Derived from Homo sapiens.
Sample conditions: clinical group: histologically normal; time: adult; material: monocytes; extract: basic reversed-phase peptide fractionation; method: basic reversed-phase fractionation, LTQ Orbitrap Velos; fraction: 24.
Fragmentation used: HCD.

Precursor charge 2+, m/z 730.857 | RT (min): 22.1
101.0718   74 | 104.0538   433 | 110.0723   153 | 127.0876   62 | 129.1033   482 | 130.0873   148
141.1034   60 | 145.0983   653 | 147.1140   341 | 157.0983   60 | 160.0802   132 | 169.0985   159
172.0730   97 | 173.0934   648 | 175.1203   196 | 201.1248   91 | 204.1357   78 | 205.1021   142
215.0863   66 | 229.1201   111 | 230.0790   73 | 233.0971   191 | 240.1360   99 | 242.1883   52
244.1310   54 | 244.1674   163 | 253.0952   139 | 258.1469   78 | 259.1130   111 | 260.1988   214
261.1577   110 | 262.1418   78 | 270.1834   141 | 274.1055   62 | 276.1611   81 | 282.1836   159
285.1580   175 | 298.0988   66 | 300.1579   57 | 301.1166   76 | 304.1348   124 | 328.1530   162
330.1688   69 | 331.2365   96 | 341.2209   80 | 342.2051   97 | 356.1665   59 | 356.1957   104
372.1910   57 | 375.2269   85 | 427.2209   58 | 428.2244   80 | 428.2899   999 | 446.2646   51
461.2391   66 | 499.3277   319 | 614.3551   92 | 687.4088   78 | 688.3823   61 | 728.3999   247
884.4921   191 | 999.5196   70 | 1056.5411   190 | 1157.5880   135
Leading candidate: TAMTGDGVNDAPALK, 99%
Modifications: none
Elemental formula: C60H101N17O23S
Calculated mass: 1459.6977 Da
Bond coverage: 12 of 14
Precursor neutral mass: 1459.699 Da
Order not shown by the fragments: T1-A2, G7-V8
Peak labels: 104.0538 = Imm-M; 129.1033 = y1-H2O; 130.0873 = y1-NH3; 141.1034 = internal AP-CO; 145.0983 = a2; 147.1140 = y1; 157.0983 = internal GV; 169.0985 = internal AP; 173.0934 = b2; 205.1021 = internal MT-CO; 215.0863 = internal MT-H2O; 230.0790 = internal ND; 233.0971 = internal MT; 240.1360 = internal APA; 242.1883 = y2-H2O; 260.1988 = y2; 274.1055 = internal TGD; 282.1836 = internal PAL; 301.1166 = internal NDA; 304.1348 = b3; 331.2365 = y3; 428.2899 = y4; 499.3277 = y5; 614.3551 = y6; 728.3999 = y7; 884.4921 = y9; 999.5196 = y10; 1056.5411 = y11; 1157.5880 = y12